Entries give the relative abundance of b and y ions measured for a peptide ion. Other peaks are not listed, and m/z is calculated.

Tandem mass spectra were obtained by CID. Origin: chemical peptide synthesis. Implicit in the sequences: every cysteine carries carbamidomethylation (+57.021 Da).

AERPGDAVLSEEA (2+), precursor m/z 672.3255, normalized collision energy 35
201.087 4 b2
219.098 2 y2
348.140 3 y3
357.188 9 b3
398.701 1 b8^2
435.172 9 y4
454.241 1 b4
455.243 1 b9^2
498.759 3 b10^2
511.262 4 b5
548.256 13 y5
563.280 9 b11^2
572.286 6 y11^2
626.289 8 b6
627.802 100 b12^2
636.807 5 y12^2
647.325 3 y6
697.326 4 b7
718.362 2 y7
796.395 23 b8
909.479 34 b9
987.463 11 y10
996.511 9 b10
1125.553 16 b11
1143.564 3 y11

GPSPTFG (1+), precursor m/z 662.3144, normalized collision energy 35
223.108 4 y2
242.114 1 b3
324.155 2 y3
339.166 2 b4
421.208 100 y4
440.214 10 b5
508.240 11 y5
587.282 70 b6

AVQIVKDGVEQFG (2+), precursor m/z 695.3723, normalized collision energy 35
223.108 15 y2
299.171 21 b3
351.166 7 y3
412.255 26 b4
455.771 2 b9^2
480.209 16 y4
511.324 52 b5
520.293 9 b10^2
546.290 2 y10^2
579.277 66 y5
584.322 58 b11^2
610.320 47 y11^2
636.299 27 y6
639.419 9 b6
657.856 100 b12^2
751.326 16 y7
754.446 7 b7
811.467 11 b8
879.421 51 y8
910.536 60 b9
978.489 38 y9
1039.578 33 b10
1091.573 23 y10
1167.637 45 b11
1219.632 3 y11

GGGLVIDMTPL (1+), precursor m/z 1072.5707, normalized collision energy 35
384.224 1 b5
497.308 3 b6
612.335 3 b7
689.354 3 y6
743.376 11 b8
844.423 100 b9
941.476 2 b10

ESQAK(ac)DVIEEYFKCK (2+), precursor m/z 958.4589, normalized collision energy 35
307.143 17 y2
345.140 3 b3
416.178 10 b4
435.238 19 y3
457.235 5 b8^2
521.756 3 b9^2
582.307 32 y4
586.283 11 b5
665.821 7 y10^2
667.809 1 b11^2
701.310 13 b6
745.370 53 y5
750.874 27 y11^2
786.392 43 y12^2
800.378 23 b7
850.422 24 y13^2
874.413 57 y6
885.406 7 b14^2
893.938 61 y14^2
913.463 29 b8
1003.455 86 y7
1042.505 14 b9
1116.539 93 y8
1171.548 10 b10
1215.608 63 y9
1330.635 100 y10
1334.611 11 b11
1481.679 11 b12
1500.740 17 y11
1571.777 10 y12
1609.774 3 b13
1769.805 4 b14

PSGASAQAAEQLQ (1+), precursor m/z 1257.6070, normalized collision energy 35
400.183 2 b5
471.220 2 b6
588.299 1 y5
599.278 15 b7
659.336 1 y6
670.315 12 b8
741.353 14 b9
787.394 5 y7
858.432 5 y8
870.395 32 b10
945.464 6 y9
998.454 37 b11
1073.522 11 y11
1111.538 100 b12
1160.554 3 y12

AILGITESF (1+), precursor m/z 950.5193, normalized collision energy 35
298.213 2 b3
355.234 22 b4
382.161 3 y3
468.318 40 b5
483.209 11 y4
569.366 27 b6
596.293 8 y5
653.314 29 y6
698.408 82 b7
766.398 84 y7
785.440 100 b8
879.482 5 y8

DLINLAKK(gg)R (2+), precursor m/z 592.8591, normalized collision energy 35
175.119 4 y1
229.118 21 b2
308.698 2 y4^2
342.202 12 b3
365.240 5 y5^2
384.734 1 b7^2
417.257 36 y2
422.262 47 y6^2
456.245 19 b4
478.804 73 y7^2
535.346 100 y8^2
545.352 40 y3
569.329 19 b5
616.389 85 y4
640.366 5 b6
729.473 31 y5
768.461 2 b7
843.516 59 y6
956.600 9 y7
1010.599 8 b8

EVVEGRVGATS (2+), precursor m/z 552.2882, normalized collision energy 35
207.098 27 y2
229.118 42 b2
278.135 6 y3
328.187 15 b3
335.156 7 y4
335.680 2 b6^2
388.698 17 y8^2
434.225 27 y5
438.233 91 y9^2
449.243 2 b9^2
457.229 19 b4
487.767 3 y10^2
499.767 62 b10^2
514.251 3 b5
590.326 10 y6
647.347 100 y7
670.352 13 b6
769.420 14 b7
776.390 84 y8
826.442 11 b8
875.458 66 y9
897.479 23 b9